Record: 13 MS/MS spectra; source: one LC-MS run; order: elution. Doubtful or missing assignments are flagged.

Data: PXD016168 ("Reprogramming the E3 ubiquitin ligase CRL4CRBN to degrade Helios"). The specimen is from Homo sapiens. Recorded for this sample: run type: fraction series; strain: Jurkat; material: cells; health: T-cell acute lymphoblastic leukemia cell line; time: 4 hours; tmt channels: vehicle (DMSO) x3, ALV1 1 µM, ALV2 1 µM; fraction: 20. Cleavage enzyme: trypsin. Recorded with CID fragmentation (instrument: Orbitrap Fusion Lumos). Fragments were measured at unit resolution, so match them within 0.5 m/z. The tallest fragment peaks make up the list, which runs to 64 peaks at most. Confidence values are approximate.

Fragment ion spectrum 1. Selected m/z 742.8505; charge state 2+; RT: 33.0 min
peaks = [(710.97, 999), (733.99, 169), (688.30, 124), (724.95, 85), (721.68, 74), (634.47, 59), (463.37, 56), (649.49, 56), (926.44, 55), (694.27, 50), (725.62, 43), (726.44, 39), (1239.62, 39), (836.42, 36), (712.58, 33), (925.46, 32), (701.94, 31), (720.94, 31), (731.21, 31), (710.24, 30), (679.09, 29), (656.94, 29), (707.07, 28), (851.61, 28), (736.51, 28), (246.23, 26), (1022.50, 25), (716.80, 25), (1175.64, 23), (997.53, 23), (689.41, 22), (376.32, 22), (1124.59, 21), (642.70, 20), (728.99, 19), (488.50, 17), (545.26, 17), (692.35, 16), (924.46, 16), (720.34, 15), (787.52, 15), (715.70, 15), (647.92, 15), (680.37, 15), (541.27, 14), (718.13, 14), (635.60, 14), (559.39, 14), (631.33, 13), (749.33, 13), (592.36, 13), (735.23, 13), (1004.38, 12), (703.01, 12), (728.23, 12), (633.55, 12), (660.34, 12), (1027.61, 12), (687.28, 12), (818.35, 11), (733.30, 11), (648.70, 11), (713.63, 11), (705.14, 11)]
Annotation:
246.23,y(2) +AR
851.61,y(7)
1124.59,y(10) +SAD
634.47,b(4)
997.53,b(7) +M[Oxidation]SE
1239.62,b(9) +IE
733.99,p-H2O²⁺
635.60,b(4) M+1
Interpretation: [TMT6plex]-MSADM[Oxidation]SEIEAR, probability 85%
PTMs: a TMT 6/10/11-plex tag on the N-terminus and oxidation on M5 | Precursor error: +1.0 ppm | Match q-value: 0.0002 | Stretches of unproven order: S2-D4, M5-E7, I8-E9, A10-R11

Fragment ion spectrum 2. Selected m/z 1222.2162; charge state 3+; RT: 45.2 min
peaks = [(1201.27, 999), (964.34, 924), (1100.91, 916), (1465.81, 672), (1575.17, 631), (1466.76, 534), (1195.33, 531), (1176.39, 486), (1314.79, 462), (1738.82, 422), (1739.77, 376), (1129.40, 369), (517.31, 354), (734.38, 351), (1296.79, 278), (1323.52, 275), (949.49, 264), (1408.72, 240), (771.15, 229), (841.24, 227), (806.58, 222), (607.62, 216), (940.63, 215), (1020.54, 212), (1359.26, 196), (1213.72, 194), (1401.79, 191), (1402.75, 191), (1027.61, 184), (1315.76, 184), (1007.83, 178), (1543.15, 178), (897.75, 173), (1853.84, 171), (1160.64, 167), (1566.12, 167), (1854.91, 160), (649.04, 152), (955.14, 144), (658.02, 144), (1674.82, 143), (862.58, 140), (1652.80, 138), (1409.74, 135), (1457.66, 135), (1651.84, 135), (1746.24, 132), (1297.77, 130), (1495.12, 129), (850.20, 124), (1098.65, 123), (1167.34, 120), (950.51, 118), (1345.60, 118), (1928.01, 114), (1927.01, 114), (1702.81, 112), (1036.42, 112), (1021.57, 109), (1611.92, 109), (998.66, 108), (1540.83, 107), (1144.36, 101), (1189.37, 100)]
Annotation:
517.31,y(5)
734.38,y(7) +GC[Carbamidomethyl]
862.58,y(8) +Q
949.49,y(9) +S
1020.54,y(10) +A
1408.72,y(14)
1465.81,y(15) +G
1651.84,y(17) +GE
1738.82,y(18) +S
1853.84,y(19) +D
1176.39,y(24)²⁺
940.63,b(7)
1098.65,b(9) +SA
1213.72,b(10) +D
607.62,b(10)²⁺
1314.79,b(11) +T
658.02,b(11)²⁺
1540.83,b(13) +PE
771.15,b(13)²⁺
1611.92,b(14) +A
806.58,b(14)²⁺
850.20,b(15)²⁺ +S
1927.01,b(17) +LD
964.34,b(17)²⁺
1007.83,b(18)²⁺ +S
1036.42,b(19)²⁺ +G
1100.91,b(20)²⁺ +E
1129.40,b(21)²⁺ +G
1323.52,b(25)²⁺
1495.12,b(29)²⁺
1575.17,b(30)²⁺ +C[Carbamidomethyl]
1746.24,b(34)²⁺
1296.79,b(11)-H2O
998.66,b(18)-H2O²⁺
955.14,b(17)-H2O²⁺ or y(29)³⁺
1027.61,b(8) or y(21)²⁺
950.51,y(9) M+1
1021.57,y(10) M+1
1315.76,b(11) M+1
1409.74,y(14) M+1
1466.76,y(15) M+1
1652.80,y(17) M+1
1739.77,y(18) M+1
1854.91,y(19) M+1
1928.01,b(17) M+1
Interpretation: [TMT6plex]-LQGTSSHSADTPEASLDSGEGPSGM[Oxidation]ASQGC[Carbamidomethyl]PSASR, probability 99%
PTMs: a TMT 6/10/11-plex tag on the N-terminus, oxidation on M25 and carbamidomethylation on C30 | Precursor error: +1.4 ppm | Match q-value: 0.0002 | Stretches of unproven order: L1-H7, S8-A9, P12-E13, P22-M25, P31-S34

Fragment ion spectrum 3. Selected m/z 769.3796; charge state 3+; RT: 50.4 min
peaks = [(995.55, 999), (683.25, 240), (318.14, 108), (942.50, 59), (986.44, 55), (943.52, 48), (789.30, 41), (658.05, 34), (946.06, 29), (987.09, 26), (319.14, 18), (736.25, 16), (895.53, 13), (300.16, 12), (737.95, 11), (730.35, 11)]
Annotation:
318.14,y(3) +PDS
730.35,y(7)
942.50,y(9) +PD
683.25,b(9)²⁺
789.30,b(11)²⁺ +PD
Interpretation: [TMT6plex]-DSVM[Oxidation]SANGK[TMT6plex]PDPDTVPDS, probability 60%

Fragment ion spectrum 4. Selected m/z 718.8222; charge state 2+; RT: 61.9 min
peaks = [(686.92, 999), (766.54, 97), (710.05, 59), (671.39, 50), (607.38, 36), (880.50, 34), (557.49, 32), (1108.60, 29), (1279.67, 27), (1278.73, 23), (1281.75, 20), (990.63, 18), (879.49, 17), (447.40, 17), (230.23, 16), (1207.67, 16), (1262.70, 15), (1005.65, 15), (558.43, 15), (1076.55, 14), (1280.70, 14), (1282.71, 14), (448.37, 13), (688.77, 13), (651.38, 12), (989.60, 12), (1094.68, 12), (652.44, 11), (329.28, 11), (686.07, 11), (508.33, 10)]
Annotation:
671.39,y(4)
651.38,b(3) +[TMT6plex]-YEE
766.54,b(4) +D
1076.55,b(6) +M[Oxidation]Y
710.05,p-H2O²⁺
Interpretation: [TMT6plex]-YEEDM[Oxidation]YWR, probability 90%
PTMs: a TMT 6/10/11-plex tag on the N-terminus and oxidation on M5 | Precursor error: +1.2 ppm | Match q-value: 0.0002 | Stretches of unproven order: Y1-E3, M5-Y6, W7-R8

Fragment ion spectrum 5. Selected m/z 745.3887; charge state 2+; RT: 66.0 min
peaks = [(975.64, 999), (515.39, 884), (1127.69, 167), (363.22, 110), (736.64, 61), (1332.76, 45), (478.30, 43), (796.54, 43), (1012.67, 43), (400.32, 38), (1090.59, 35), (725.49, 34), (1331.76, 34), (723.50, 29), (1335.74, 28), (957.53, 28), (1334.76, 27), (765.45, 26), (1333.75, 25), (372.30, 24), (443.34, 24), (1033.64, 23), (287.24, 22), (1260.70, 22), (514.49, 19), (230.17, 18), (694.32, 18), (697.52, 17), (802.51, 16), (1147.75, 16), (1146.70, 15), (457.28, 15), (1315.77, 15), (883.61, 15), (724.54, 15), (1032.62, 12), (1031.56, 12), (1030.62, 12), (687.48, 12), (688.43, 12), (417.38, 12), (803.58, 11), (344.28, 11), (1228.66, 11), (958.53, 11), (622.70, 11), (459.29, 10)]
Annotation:
363.22,y(3) +TSR
478.30,y(4) +D
765.45,y(7) +ASE
975.64,y(9) +PL
1090.59,y(10) +D
287.24,b(1) +[TMT6plex]-G
400.32,b(2) +L
515.39,b(3) +D
725.49,b(5) +PL
796.54,b(6) +A
883.61,b(7) +S
1012.67,b(8) +E
1127.69,b(9) +D
1228.66,b(10) +T
1315.77,b(11) +S
957.53,y(9)-H2O
372.30,a(2)
736.64,p-H2O²⁺
Interpretation: [TMT6plex]-GLDPLASEDTSR, probability 99%
PTMs: a TMT 6/10/11-plex tag on the N-terminus | Precursor error: +0.4 ppm | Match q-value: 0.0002 | Stretches of unproven order: P4-L5

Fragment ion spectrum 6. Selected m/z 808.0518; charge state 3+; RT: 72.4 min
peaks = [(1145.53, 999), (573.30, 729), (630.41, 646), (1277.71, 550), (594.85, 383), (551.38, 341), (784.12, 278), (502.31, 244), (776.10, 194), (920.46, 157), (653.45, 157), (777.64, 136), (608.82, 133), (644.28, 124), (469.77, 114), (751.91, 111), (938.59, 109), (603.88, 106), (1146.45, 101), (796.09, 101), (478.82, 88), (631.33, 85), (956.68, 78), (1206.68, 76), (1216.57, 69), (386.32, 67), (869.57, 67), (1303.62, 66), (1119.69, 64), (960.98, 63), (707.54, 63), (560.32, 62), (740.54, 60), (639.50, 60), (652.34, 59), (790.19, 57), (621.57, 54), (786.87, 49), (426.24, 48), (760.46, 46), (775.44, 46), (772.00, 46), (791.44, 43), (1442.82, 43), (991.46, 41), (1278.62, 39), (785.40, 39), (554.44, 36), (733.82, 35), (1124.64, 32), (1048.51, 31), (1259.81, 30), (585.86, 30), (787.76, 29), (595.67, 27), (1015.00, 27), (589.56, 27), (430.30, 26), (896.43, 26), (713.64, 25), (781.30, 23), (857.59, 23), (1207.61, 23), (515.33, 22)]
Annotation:
502.31,y(4)
631.33,y(5) +E
760.46,y(6) +E
920.46,y(7) +C[Carbamidomethyl]
991.46,y(8) +A
1048.51,y(9) +G
1145.53,y(10) +P
573.30,y(10)²⁺
1216.57,y(11) +A
608.82,y(11)²⁺
1303.62,y(12) +S
652.34,y(12)²⁺
733.82,y(13)²⁺ +Y
777.64,y(14)²⁺ +S
386.32,b(2) +[TMT6plex]-GV
554.44,b(4) +PA
653.45,b(5) +V
740.54,b(6) +S
869.57,b(7) +E
956.68,b(8) +S
478.82,b(8)²⁺
1119.69,b(9) +Y
1206.68,b(10) +S
603.88,b(10)²⁺
1277.71,b(11) +A
639.50,b(11)²⁺
751.91,b(14)²⁺ +PGA
896.43,b(16)²⁺ +C[Carbamidomethyl]E
960.98,b(17)²⁺ +E
1124.64,b(20)²⁺ +PTE
938.59,b(8)-H2O
594.85,b(10)-H2O²⁺
630.41,b(11)-H2O²⁺
707.54,b(13)-H2O²⁺
1146.45,y(10) M+1
1207.61,b(10) M+1
1278.62,b(11) M+1
Interpretation: [TMT6plex]-GVPAVSESYSAPGAC[Carbamidomethyl]EEPTER, probability 99%
PTMs: a TMT 6/10/11-plex tag on the N-terminus and carbamidomethylation on C15 | Precursor error: +0.6 ppm | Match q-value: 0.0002 | Stretches of unproven order: G1-V2, P3-A4, P18-E20

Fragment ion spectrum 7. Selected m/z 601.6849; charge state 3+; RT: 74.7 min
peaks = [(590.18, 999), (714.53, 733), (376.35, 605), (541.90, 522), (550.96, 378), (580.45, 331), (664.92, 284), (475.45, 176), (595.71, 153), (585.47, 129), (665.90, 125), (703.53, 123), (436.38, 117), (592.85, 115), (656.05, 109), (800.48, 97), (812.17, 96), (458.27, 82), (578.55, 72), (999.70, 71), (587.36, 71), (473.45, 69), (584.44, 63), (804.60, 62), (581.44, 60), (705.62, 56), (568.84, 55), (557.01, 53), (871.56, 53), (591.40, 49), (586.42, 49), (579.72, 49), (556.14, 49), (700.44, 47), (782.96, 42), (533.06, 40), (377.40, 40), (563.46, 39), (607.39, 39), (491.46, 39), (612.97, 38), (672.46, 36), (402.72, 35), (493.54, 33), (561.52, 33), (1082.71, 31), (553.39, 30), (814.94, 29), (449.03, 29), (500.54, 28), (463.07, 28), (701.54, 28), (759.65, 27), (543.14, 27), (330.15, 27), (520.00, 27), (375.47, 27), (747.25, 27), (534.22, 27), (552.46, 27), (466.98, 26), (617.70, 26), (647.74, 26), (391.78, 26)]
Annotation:
376.35,y(1) +K[TMT6plex]
475.45,y(2) +V
703.53,y(4) +LD
804.60,y(5) +T
466.98,y(6)²⁺ +Q
585.47,b(3) +[TMT6plex]-QNL
672.46,b(4) +S
800.48,b(5) +Q
871.56,b(6) +A
436.38,b(6)²⁺
999.70,b(7) +Q
550.96,b(8)²⁺ +T
607.39,b(9)²⁺ +L
664.92,b(10)²⁺ +D
714.53,b(11)²⁺ +V
541.90,b(8)-H2O²⁺
656.05,b(10)-H2O²⁺
595.71,p-H2O³⁺
377.40,y(1) M+1
586.42,b(3) M+1
Interpretation: [TMT6plex]-QNLSQAQTLDVK[TMT6plex], probability 99%
PTMs: a TMT 6/10/11-plex tag on the N-terminus and a TMT 6/10/11-plex tag on K12 | Precursor error: +1.4 ppm | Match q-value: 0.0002 | Stretches of unproven order: Q1-L3

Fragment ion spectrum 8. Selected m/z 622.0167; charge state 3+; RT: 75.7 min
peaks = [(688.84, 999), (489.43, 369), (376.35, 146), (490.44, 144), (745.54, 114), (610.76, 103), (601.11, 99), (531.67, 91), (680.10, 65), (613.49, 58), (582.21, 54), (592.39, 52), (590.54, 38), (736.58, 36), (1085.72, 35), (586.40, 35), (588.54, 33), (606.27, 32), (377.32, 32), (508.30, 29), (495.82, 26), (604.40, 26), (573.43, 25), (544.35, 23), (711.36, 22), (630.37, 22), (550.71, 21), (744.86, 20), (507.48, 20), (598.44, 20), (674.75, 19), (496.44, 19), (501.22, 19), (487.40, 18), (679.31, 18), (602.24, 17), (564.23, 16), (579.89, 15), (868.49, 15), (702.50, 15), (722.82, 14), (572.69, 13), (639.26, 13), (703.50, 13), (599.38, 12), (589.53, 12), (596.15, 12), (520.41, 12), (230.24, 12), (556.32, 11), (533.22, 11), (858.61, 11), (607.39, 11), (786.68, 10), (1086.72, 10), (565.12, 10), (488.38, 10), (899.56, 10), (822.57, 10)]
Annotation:
376.35,y(1) +K[TMT6plex]
489.43,y(2) +I
588.54,y(3) +V
495.82,b(6)²⁺
531.67,b(7)²⁺ +A
688.84,b(10)²⁺ +TNV
606.27,a(3)
377.32,y(1) M+1
490.44,y(2) M+1
589.53,y(3) M+1
Interpretation: [TMT6plex]-QEFNNQATNVIK[TMT6plex], probability 90%
PTMs: a TMT 6/10/11-plex tag on the N-terminus and a TMT 6/10/11-plex tag on K12 | Precursor error: +1.4 ppm | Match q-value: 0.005 | Stretches of unproven order: Q1-Q6, T8-N9

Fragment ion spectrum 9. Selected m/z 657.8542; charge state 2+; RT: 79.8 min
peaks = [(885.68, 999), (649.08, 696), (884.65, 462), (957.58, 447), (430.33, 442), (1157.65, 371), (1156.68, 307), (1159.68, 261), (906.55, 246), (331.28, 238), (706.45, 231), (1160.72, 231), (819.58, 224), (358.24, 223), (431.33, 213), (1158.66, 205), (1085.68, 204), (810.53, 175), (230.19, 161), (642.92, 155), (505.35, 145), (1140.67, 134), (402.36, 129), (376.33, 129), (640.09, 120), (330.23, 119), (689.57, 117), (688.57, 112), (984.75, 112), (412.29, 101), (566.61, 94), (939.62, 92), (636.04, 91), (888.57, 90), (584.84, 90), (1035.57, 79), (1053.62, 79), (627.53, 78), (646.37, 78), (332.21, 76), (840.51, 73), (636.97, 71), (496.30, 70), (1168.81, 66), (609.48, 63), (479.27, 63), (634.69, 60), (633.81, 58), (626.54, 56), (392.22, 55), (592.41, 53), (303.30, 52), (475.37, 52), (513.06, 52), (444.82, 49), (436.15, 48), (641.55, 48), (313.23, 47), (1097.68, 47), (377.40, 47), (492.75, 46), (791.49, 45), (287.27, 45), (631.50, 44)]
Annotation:
496.30,y(4)
609.48,y(5) +I
810.53,y(7) +SN
957.58,y(8) +F
358.24,b(1) +[TMT6plex]-Q
505.35,b(2) +F
706.45,b(4) +SN
819.58,b(5) +I
906.55,b(6) +S
1053.62,b(7) +F
1140.67,b(8) +S
392.22,y(3)-NH3
939.62,y(8)-H2O
888.57,b(6)-H2O
1035.57,b(7)-H2O
330.23,a(1)
791.49,a(5)
649.08,p-H2O²⁺
Interpretation: [TMT6plex]-QFSNISFSR, probability 99%
PTMs: a TMT 6/10/11-plex tag on the N-terminus | Precursor error: +0.6 ppm | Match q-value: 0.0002 | Stretches of unproven order: S3-N4

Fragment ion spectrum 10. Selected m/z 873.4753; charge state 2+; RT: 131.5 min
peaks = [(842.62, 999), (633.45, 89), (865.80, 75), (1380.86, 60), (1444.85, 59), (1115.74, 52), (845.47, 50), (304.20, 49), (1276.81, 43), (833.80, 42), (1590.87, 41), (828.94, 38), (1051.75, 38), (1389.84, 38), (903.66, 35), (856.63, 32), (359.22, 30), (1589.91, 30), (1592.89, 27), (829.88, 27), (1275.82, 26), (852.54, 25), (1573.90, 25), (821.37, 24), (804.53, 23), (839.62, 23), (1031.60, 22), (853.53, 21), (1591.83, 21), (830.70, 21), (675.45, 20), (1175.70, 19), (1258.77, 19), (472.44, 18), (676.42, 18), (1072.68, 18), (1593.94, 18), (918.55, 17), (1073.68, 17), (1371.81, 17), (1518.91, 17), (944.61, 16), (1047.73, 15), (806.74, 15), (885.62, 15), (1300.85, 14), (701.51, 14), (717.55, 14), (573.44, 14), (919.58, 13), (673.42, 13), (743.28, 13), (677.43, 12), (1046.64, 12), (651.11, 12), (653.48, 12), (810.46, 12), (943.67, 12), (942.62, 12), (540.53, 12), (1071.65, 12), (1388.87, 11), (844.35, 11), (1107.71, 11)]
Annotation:
804.53,y(6)
359.22,b(1) +[TMT6plex]-E
Interpretation: [TMT6plex]-EITQQLENIC[Carbamidomethyl]LR, probability 90%
PTMs: a TMT 6/10/11-plex tag on the N-terminus and carbamidomethylation on C10 | Precursor error: +0.9 ppm | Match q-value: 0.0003 | Stretches of unproven order: I2-L6, E7-R12

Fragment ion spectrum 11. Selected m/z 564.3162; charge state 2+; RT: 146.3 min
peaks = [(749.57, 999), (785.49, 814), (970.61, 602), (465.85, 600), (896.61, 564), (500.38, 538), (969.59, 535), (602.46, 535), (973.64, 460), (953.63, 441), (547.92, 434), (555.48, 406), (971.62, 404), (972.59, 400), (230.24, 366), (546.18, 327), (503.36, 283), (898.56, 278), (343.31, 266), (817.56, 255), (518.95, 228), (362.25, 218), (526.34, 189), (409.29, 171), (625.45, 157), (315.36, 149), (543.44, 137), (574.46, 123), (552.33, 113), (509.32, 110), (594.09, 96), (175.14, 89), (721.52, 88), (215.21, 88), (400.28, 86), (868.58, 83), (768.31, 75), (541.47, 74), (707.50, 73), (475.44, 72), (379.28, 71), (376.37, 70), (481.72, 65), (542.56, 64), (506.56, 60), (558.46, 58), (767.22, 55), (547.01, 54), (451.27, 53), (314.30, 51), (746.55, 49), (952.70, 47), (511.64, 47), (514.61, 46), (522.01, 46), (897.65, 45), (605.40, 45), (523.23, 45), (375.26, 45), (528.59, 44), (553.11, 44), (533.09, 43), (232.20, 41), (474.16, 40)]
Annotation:
175.14,y(1) +R
232.20,y(2) +G
379.28,y(3) +F
526.34,y(4) +F
625.45,y(5) +V
785.49,y(6) +C[Carbamidomethyl]
343.31,b(1) +[TMT6plex]-L
503.36,b(2) +C[Carbamidomethyl]
602.46,b(3) +V
749.57,b(4) +F
896.61,b(5) +F
953.63,b(6) +G
215.21,y(2)-NH3
362.25,y(3)-NH3
509.32,y(4)-NH3
315.36,a(1)
475.44,a(2)
574.46,a(3)
721.52,a(4)
868.58,a(5)
555.48,p-H2O²⁺
897.65,b(5) M+1
Interpretation: [TMT6plex]-LC[Carbamidomethyl]VFFGR, probability 99%
PTMs: a TMT 6/10/11-plex tag on the N-terminus and carbamidomethylation on C2 | Precursor error: +1.6 ppm | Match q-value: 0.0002 | Stretches of unproven order: none

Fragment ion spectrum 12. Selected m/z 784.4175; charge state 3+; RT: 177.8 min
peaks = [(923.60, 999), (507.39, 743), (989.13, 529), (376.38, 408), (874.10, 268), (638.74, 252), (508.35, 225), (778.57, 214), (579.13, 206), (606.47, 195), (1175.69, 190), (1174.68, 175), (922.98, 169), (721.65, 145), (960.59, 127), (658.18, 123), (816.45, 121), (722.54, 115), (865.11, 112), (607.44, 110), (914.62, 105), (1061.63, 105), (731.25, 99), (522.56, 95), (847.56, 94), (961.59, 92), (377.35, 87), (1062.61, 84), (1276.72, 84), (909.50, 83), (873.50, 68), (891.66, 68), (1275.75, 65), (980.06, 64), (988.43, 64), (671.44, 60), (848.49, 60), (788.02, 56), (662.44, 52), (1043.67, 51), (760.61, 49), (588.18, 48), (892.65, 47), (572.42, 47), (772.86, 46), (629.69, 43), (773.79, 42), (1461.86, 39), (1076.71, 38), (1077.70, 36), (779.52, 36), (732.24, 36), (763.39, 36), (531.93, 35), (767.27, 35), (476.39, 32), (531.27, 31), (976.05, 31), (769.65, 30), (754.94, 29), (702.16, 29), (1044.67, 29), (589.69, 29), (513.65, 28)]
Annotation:
376.38,y(1) +K[TMT6plex]
507.39,y(2) +M
606.47,y(3) +V
721.65,y(4) +D
778.57,y(5) +G
891.66,y(6) +L
1076.71,y(8) +GQ
476.39,b(2) +[TMT6plex]-MD
662.44,b(4) +GE
847.56,b(6) +GQ
960.59,b(7) +L
1061.63,b(8) +T
1174.68,b(9) +L
1275.75,b(10) +T
638.74,b(10)²⁺
731.25,b(12)²⁺ +GQ
922.98,b(16)²⁺
760.61,y(5)-H2O
1043.67,b(8)-H2O
579.13,b(9)-H2O²⁺
658.18,b(11)-H2O²⁺
377.35,y(1) M+1
508.35,y(2) M+1
779.52,y(5) M+1
848.49,b(6) M+1
892.65,y(6) M+1
961.59,b(7) M+1
1062.61,b(8) M+1
Interpretation: [TMT6plex]-MDGEGQLTLTGQLGDVMK[TMT6plex], probability 99%
PTMs: a TMT 6/10/11-plex tag on the N-terminus and a TMT 6/10/11-plex tag on K18 | Precursor error: +1.2 ppm | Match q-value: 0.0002 | Stretches of unproven order: M1-D2, G3-E4, G5-Q6, G11-Q12

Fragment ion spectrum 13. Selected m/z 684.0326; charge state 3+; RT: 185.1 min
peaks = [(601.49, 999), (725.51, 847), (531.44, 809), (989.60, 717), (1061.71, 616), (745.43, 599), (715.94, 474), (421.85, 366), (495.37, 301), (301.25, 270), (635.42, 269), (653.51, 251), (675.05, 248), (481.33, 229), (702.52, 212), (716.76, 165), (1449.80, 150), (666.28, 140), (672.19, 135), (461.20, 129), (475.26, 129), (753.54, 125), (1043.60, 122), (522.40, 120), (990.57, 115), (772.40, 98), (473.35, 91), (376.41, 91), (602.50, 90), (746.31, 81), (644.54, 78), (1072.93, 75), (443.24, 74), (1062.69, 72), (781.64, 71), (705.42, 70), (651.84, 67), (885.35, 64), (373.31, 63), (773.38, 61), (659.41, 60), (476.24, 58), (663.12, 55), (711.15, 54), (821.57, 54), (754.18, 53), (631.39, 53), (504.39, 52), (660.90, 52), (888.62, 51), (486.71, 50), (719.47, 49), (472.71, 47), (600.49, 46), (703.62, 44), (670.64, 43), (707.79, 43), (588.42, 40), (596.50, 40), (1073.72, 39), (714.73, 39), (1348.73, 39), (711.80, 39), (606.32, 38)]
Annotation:
376.41,y(1) +K[TMT6plex]
504.39,y(2) +Q
601.49,y(3) +P
301.25,y(3)²⁺
702.52,y(4) +T
1061.71,y(7) +PDF
531.44,y(7)²⁺
653.51,y(9)²⁺ +PF
631.39,b(3) +[TMT6plex]-QSW
745.43,b(4) +N
421.85,b(5)²⁺ +P
989.60,b(6) +F
495.37,b(6)²⁺
1348.73,b(9) +PDF
675.05,b(9)²⁺
1449.80,b(10) +T
725.51,b(10)²⁺
522.40,y(7)-H2O²⁺
644.54,y(9)-H2O²⁺
602.50,y(3) M+1
703.62,y(4) M+1
746.31,b(4) M+1
990.57,b(6) M+1
1062.69,y(7) M+1
Interpretation: [TMT6plex]-QSWNPFPDFTPQK[TMT6plex], probability 99%
PTMs: a TMT 6/10/11-plex tag on the N-terminus and a TMT 6/10/11-plex tag on K13 | Precursor error: +1.7 ppm | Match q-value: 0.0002 | Stretches of unproven order: Q1-W3, P7-F9